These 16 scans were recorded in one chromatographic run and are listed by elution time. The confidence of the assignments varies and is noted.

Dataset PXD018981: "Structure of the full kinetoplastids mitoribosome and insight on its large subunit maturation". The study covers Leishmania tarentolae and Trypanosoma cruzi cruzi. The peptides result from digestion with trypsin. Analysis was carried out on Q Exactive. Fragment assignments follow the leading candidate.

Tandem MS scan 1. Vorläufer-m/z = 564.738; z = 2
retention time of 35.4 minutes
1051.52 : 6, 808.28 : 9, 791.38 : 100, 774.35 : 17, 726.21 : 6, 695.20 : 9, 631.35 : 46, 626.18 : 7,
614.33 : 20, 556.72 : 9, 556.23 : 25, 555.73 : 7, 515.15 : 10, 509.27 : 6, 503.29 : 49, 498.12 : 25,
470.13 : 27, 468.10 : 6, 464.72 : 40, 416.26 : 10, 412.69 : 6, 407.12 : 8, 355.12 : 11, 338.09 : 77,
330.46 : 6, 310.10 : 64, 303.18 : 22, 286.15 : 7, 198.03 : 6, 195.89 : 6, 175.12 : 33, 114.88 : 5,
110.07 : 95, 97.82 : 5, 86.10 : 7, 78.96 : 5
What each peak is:
y1	175.12
y2	303.18
y3	416.26
y4	503.29
y5	631.35
y6	791.38
y7^2+	464.72
b3	338.09
b4	498.12
b5	626.18
y2-NH3	286.15
y5-NH3	614.33
y6-NH3	774.35
b6-H2O	695.20
b7-H2O	808.28
a3	310.10
a4	470.13
parent-H2O^2+	555.73
parent-NH3^2+	556.23
internal GHC[Carbamidomethyl]	355.12
immonium L/I	86.10
immonium H	110.07
Assignment: C[Pyro-carbamidomethyl]GHC[Carbamidomethyl]QSIQR
Reliability: 75%
Alternative assignments: another sequence or form, probability 25%
Neutral mass: 1127.461 Da

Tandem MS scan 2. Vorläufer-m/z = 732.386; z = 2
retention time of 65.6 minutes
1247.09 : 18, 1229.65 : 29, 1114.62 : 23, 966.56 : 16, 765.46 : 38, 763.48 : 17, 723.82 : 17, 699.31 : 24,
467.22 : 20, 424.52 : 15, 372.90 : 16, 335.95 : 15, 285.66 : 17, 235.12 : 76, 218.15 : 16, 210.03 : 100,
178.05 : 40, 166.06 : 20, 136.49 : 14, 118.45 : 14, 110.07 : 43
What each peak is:
y2	218.15
y7	765.46
y10	1114.62
y11	1229.65
b2	235.12
b6	699.31
b8^2+	467.22
immonium H	110.07
Assignment: PHDSYVPHVTIAK
Reliability: 90%
Elemental formula: C67H102N18O19
Theoretical neutral mass: 1462.7569 Da
Neutral mass: 1462.757 Da
Cleavage: one end was not made by the enzyme
Residues the ladder does not order: P1-H2, S4-V6, P7-H8, V9-I11, A12-K13

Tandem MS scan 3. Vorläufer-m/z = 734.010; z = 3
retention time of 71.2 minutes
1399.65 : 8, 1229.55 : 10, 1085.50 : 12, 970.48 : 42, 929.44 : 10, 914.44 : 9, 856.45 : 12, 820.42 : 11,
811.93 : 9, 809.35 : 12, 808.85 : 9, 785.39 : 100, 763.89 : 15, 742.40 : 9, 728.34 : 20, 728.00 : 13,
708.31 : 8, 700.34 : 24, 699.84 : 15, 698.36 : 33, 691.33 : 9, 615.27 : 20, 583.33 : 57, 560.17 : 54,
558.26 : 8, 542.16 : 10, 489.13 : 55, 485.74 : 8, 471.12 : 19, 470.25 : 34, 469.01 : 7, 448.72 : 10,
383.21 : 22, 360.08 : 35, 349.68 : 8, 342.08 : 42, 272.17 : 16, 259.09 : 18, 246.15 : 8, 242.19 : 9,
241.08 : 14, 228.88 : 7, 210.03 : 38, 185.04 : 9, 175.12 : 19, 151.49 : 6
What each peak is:
y1	175.12
y2	246.15
y10	970.48
y10^2+	485.74
b9	1085.50
b11	1229.55
b13	1399.65
y9-NH3^2+	448.72
parent-NH3^3+	728.00
parent-NH3^3+ isotope	728.34
Assignment: WPQSTVEQESGGLSDGHGTAR as its M+1 isotope
Reliability: 40%
Alternative assignments: EENEGGSM[Oxidation]GYDQLLVHLHR, probability 10%; another sequence or form, probability 50%
The evidence is split between these peptides.
Neutral mass: 2199.008 Da (M+1 peak)

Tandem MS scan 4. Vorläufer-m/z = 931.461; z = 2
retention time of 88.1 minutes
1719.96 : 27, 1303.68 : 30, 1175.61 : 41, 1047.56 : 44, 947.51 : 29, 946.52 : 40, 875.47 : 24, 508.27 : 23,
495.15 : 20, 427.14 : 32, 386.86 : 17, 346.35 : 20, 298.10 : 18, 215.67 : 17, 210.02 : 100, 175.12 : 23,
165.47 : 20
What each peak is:
y1	175.12
y7	875.47
y8	946.52
y9	1047.56
y10	1175.61
y11	1303.68
b3-H2O	298.10
b4-H2O	427.14
Assignment: EGEELQQTAC[Carbamidomethyl]LDALKR as its M+1 isotope
Reliability: 90%
Elemental formula: C76H129N23O29S
Theoretical neutral mass: 1859.9047 Da
Neutral mass: 1860.907 Da (M+1 peak)
Residues the ladder does not order: E1-L5, C10-K15

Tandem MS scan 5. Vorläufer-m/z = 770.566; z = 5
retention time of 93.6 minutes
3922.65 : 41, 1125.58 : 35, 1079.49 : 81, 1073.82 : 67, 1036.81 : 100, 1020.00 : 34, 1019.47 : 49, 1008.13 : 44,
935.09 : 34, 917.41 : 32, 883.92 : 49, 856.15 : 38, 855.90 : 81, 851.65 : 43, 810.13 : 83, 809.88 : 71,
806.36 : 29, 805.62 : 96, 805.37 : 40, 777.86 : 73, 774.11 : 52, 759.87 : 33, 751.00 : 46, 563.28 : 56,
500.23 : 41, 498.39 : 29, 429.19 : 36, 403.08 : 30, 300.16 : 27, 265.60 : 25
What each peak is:
y10	1125.58
y10^2+	563.28
y19^2+	1019.47
y27^3+	917.41
y31^3+	1036.81
b3	300.16
b4	429.19
b5	500.23
b23^2+	1079.49
Assignment: N[Deamidated]AIEALQSAEATSHAASSATSGTAKHDDPAATDEKHTR
Reliability: 55%
Alternative assignments: another sequence or form, probability 45%
Neutral mass: 3847.794 Da

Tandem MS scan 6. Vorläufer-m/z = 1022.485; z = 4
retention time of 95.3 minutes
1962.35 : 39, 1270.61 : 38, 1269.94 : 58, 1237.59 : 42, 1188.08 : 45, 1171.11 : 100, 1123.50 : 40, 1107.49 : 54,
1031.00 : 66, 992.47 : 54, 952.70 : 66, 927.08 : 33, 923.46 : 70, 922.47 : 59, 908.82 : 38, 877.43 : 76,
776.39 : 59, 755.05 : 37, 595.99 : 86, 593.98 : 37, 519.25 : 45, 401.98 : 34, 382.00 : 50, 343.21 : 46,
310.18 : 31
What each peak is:
y4	519.25
y7	776.39
y8	877.43
y9	992.47
y10	1107.49
y22^2+	1237.59
Assignment: MFPPINHNFQQEKTLNPRNESEPTQDDTGSLSQER as its M+2 isotope
Reliability: 55%
Alternative assignments: another sequence or form, probability 45%
Neutral mass: 4085.911 Da (M+2 peak)

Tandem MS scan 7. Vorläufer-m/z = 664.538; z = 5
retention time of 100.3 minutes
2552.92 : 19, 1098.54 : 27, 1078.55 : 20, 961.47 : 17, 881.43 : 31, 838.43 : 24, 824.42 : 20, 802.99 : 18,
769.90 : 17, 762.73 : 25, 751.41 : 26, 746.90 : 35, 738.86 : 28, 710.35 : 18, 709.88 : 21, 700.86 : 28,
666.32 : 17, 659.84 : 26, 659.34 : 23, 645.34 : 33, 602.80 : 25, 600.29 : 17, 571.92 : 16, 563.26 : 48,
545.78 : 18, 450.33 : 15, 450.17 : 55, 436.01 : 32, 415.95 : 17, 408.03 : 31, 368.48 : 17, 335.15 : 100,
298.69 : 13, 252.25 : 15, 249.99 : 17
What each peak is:
y2	335.15
y3	450.17
y4	563.26
b10^2+	545.78
b11^2+	602.80
b12^2+	659.34
b16^2+	881.43
b19^3+	710.35
y14-H2O^2+	769.90
b13-H2O^2+	700.86
b12^2+ isotope	659.84
Assignment: LDKPAVVDHDNITVEDPNRVGLNAATLDC[Carbamidomethyl]R as its M+1 isotope
Reliability: 85%
Alternative assignments: another sequence or form, probability 15%
Elemental formula: C139H229N43O49S
Theoretical neutral mass: 3316.6470 Da
Neutral mass: 3317.654 Da (M+1 peak)
Residues the ladder does not order: L1-D10, T13-D16, P17-R19, V20-T26, C29-R30

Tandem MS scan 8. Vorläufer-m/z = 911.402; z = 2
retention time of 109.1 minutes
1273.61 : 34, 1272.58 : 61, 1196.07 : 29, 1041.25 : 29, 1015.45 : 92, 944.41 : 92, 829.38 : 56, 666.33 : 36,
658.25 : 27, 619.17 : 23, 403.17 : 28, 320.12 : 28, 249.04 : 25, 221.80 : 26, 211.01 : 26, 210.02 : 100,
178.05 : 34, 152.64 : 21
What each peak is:
y6	829.38
y7	944.41
y8	1015.45
y11	1272.58
b3	320.12
Assignment: DGFTEGSLAN[Deamidated]YEAQYR
Reliability: 90%
Elemental formula: C79H112N20O30
Theoretical neutral mass: 1820.7853 Da
Neutral mass: 1820.789 Da
Residues the ladder does not order: D1-F3, T4-E5, G6-L8, Y11-R16

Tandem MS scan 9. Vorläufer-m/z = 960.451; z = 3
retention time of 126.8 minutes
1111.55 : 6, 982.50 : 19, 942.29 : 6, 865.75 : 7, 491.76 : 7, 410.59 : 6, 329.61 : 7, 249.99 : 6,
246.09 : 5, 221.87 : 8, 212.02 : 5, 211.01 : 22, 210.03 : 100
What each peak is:
y7	982.50
y7^2+	491.76
y8	1111.55
b2	246.09
Assignment: NMGVAPRFDVWNESYEPWQHMKR as its M+2 isotope
Reliability: 55%
Alternative assignments: another sequence or form, probability 45%
Neutral mass: 2878.331 Da (M+2 peak)

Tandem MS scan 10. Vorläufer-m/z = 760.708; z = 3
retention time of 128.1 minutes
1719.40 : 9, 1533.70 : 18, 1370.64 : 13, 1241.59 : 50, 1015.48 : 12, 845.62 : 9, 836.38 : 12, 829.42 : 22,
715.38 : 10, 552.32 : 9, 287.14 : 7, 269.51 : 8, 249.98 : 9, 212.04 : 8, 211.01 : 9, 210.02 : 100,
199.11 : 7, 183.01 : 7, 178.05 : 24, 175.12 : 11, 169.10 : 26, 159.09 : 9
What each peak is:
y1	175.12
y4	552.32
y5	715.38
y6	829.42
y7	1015.48
y9	1241.59
y10	1370.64
y11	1533.70
b2	169.10
immonium W	159.09
Assignment: PAITNLHYEPEWNYTLYR
Reliability: 99%
Elemental formula: C107H150N26O30
Theoretical neutral mass: 2279.1011 Da
Neutral mass: 2279.102 Da
Residues the ladder does not order: P1-A2, I3-H7, P10-E11, T15-Y17

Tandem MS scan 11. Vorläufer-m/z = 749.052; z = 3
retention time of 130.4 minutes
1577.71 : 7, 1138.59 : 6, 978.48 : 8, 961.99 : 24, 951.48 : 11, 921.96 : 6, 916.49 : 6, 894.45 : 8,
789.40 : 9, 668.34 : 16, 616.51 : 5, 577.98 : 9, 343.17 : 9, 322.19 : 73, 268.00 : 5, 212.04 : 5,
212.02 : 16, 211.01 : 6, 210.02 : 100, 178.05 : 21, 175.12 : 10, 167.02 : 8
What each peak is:
y1	175.12
y2	322.19
y7	894.45
y9	1138.59
y15^2+	951.48
b3	343.17
b6	668.34
b8	978.48
b16^2+	961.99
Assignment: GERPLDYFKPFPGFRDFR as its M+1 isotope
Reliability: 90%
Elemental formula: C107H150N28O26
Theoretical neutral mass: 2243.1276 Da
Neutral mass: 2244.134 Da (M+1 peak)
Residues the ladder does not order: G1-R3, P4-D6, Y7-F8, P10-F11, P12-D16

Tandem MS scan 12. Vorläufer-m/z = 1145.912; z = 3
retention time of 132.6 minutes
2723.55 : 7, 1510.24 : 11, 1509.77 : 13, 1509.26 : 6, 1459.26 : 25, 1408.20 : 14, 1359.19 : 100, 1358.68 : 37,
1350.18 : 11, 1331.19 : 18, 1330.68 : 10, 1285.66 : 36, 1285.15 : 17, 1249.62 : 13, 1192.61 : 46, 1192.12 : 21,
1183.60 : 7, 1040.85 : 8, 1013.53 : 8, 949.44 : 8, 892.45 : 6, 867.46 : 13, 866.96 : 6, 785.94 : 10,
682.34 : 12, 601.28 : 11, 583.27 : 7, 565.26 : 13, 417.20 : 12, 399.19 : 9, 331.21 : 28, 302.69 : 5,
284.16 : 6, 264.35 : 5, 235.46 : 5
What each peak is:
y3	331.21
y15^2+	866.96
y21^2+	1192.12
y22^2+	1249.62
y23^2+	1285.15
y24^2+	1358.68
y25^2+	1408.20
y27^2+	1509.26
b4	417.20
y21-NH3^2+	1183.60
y24-NH3^2+	1350.18
b4-H2O	399.19
b6-H2O	601.28
y15^2+ isotope	867.46
y21^2+ isotope	1192.61
y23^2+ isotope	1285.66
y24^2+ isotope	1359.19
y27^2+ isotope	1509.77
Assignment: SDLTTTVFADGSTLYEYPNKTSILDRVDGVR as its M+2 isotope
Reliability: 90%
Elemental formula: C150H237N39O53
Theoretical neutral mass: 3432.7049 Da
Neutral mass: 3434.714 Da (M+2 peak)
Residues the ladder does not order: S1-T4, G11-E16, Y17-D28, G29-R31

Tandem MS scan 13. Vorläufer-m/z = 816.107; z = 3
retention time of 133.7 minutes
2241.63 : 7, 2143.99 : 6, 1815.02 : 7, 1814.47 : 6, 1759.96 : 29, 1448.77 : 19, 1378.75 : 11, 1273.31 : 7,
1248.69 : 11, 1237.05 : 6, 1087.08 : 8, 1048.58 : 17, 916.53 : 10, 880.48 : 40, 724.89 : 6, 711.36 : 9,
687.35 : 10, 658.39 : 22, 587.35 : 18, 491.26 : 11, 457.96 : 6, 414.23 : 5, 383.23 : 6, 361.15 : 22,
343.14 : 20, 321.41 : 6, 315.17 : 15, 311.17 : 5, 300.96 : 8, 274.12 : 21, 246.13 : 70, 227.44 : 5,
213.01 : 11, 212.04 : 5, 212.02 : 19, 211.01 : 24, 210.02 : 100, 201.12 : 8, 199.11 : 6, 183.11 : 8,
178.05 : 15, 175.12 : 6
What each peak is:
y4	491.26
y10	1048.58
y12	1248.69
y14	1448.77
y14^2+	724.89
y17	1759.96
y17^2+	880.48
y21^2+	1087.08
b2	274.12
b3	361.15
b6	687.35
b3-H2O	343.14
a2	246.13
internal LS-H2O	183.11
internal PT	199.11
internal LS	201.12
internal NVP	311.17
internal SIN	315.17
internal PTIA	383.23
internal SINV	414.23
Assignment: C[Carbamidomethyl]LSINVPTIAESISSGKVVGWTK
Reliability: 90%
Elemental formula: C108H180N28O34S
Theoretical neutral mass: 2445.2937 Da
Neutral mass: 2445.299 Da
Cleavage: one end was not made by the enzyme
Residues the ladder does not order: C1-L2, I4-V6, P7-I9, A10-E11, S12-I13, S14-V19, G20-K23

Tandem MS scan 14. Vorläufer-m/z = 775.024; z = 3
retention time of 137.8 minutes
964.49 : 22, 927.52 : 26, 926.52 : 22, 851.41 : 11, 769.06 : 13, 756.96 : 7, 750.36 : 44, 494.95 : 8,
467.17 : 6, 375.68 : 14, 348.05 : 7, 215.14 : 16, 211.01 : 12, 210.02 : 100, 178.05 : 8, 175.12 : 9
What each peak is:
y1	175.12
y6	750.36
y6^2+	375.68
y7	851.41
y8	964.49
a2	215.14
Assignment: EIGFYNAGDNFELTPEAMFR as its M+2 isotope
Reliability: 55%
Alternative assignments: another sequence or form, probability 45%
Neutral mass: 2322.050 Da (M+2 peak)

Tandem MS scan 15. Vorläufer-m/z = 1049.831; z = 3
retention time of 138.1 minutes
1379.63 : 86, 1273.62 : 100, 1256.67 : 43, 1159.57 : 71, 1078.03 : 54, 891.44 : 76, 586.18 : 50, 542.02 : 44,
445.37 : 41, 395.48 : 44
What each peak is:
y7	891.44
y17^2+	1078.03
y18^2+	1159.57
y20^2+	1273.62
Assignment: GMDNAIDLYN[Deamidated]EYRIVPDLYPEGFQWK
Reliability: 50%
Alternative assignments: another sequence or form, probability 50%
Neutral mass: 3146.471 Da

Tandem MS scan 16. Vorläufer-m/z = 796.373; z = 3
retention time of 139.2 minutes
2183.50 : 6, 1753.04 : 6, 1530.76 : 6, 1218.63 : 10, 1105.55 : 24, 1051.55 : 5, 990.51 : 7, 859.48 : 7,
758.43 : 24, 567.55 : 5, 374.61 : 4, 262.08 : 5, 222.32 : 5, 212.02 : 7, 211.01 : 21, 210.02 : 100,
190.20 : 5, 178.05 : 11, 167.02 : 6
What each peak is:
y6	758.43
y7	859.48
y8	990.51
y9	1105.55
y10	1218.63
b2	262.08
Assignment: TC[Carbamidomethyl]AMLTTFNEIDMTPLIEMR
Reliability: 90%
Elemental formula: C101H167N25O33S4
Theoretical neutral mass: 2386.1041 Da
Neutral mass: 2386.097 Da
Cleavage: one end was not made by the enzyme
Residues the ladder does not order: T1-C2, A3-E10, P15-R20